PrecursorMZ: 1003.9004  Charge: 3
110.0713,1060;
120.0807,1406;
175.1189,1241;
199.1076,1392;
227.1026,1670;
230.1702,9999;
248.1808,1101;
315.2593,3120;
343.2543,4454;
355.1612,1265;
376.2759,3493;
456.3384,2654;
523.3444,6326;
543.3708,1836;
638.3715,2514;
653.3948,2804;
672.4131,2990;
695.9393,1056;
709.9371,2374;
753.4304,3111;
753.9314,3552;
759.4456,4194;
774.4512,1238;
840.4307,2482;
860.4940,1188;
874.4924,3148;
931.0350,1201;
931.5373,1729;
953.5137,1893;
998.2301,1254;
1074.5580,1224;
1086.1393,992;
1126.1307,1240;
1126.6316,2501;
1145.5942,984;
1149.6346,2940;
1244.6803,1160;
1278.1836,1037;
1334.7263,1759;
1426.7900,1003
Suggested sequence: (tmt)-ILSESPPPARLDIQ(deam)LPVISDDFK(tmt)
Match confidence: 90%
Calculated mass: 3008.6840 Da | Error: -1.5 ppm | Cleavages seen: 13 of 22 | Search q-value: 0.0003 | From protein: Tripartite motif-containing protein 72 (Trim72, Q1XH17) | Location: 251-273 | Organism: Mus musculus | Neutral mass: 3008.679 Da | Order not shown by the fragments: P6-D12, I13-Q14, P16-V17, S19-D20
Explained peaks:
intact tag 230.1702
y2 523.3444
b1 343.2543
b5 759.4456
b12 2+ isotope 753.9314
y1 376.2759
b14 2+ 874.4924
a1 315.2593
b12 2+ 753.4304
b4 672.4131
y8 1149.6346
b2 456.3384
y3 638.3715
y18 2+ isotope 1126.6316
y5 840.4307
y6 953.5137
b3 543.3708
b15 2+ isotope 931.5373
imm F 120.0807
precursor-NH3 3+ 998.2301
y18 2+ 1126.1307
b15 2+ 931.0350

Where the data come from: The sample under study is from Mus musculus. Conditions of this sample: strain: C57BL/6J; material: quadriceps muscle; extract: TiO2 phosphopeptide enrichment (acetyl-lysine flow-through); sex: male; mixed groups: young, aged, aged + Corylin, pooled reference. Digested with trypsin. Instrument: Orbitrap Fusion Lumos.